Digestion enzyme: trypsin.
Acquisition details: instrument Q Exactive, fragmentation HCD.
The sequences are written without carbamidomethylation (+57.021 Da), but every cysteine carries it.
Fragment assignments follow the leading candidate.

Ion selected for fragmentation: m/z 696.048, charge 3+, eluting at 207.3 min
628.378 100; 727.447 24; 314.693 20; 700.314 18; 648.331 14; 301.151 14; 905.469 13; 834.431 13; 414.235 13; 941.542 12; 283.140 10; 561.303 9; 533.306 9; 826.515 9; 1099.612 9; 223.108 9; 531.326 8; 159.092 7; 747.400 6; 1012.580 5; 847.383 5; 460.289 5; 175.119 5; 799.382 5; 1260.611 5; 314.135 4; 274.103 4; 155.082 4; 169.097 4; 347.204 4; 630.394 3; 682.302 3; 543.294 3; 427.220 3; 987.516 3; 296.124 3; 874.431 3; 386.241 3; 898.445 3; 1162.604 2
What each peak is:
175.119  y(1) +R
347.204  y(3) +TA
460.289  y(4) +L
531.326  y(5) +A
628.378  y(6) +P
314.693  y(6)^2
727.447  y(7) +V
826.515  y(8) +V
941.542  y(9) +D
1012.580  y(10) +A
1099.612  y(11) +S
301.151  b(3) +ATQ
414.235  b(4) +I
561.303  b(5) +F
874.431  b(8) +PDT
987.516  b(9) +L
1260.611  b(12) +SAD
155.082  b(2)-H2O
283.140  b(3)-H2O
543.294  b(5)-H2O
386.241  a(4)
533.306  a(5)
169.097  PA internal
274.103  SAD internal
296.124  PDT-H2O internal
314.135  PDT internal
427.220  PDTL internal
Best hit: ATQIFPDTLSADVVPALTAR [high, 99%]
Modified residues: none | Intensity explained: 74% | Backbone bonds with an ion: 14 of 19